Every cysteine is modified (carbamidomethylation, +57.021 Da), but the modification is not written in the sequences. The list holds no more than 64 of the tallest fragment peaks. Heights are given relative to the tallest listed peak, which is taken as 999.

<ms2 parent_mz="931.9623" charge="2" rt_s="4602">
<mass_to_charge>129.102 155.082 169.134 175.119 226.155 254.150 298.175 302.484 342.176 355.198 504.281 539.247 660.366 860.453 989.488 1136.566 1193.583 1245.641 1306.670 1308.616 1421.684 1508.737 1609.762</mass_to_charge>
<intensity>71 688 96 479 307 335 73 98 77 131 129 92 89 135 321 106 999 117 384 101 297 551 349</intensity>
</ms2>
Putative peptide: GPVTSDLGFEEAGVTLDR (confidence 99%)
PTMs: none; Elemental formula: C80H127N21O30; Theoretical neutral mass: 1861.9058 Da; Precursor error: +2.3 ppm; Bonds covered: 12 of 17; Measured neutral mass: 1861.910 Da; Order not shown by the fragments: G1-P2, E11-A12, G13-V14, T15-D17
Fragment annotation:
mz,ion
155.08,b2
175.12,y1
226.16,a3
254.15,b3
298.18,PVT internal
355.20,b4
504.28,y4
539.25,b6-H2O
660.37,y6
860.45,y8
989.49,y9
1136.57,y10
1193.58,y11
1306.67,y12
1421.68,y13
1508.74,y14
1609.76,y15

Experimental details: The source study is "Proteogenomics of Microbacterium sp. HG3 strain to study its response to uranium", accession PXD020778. The sample was obtained from Microbacterium sp. Sample conditions: strain: HG3. The protein sample was treated with trypsin for digestion. The mass spectrometer was Q Exactive HF.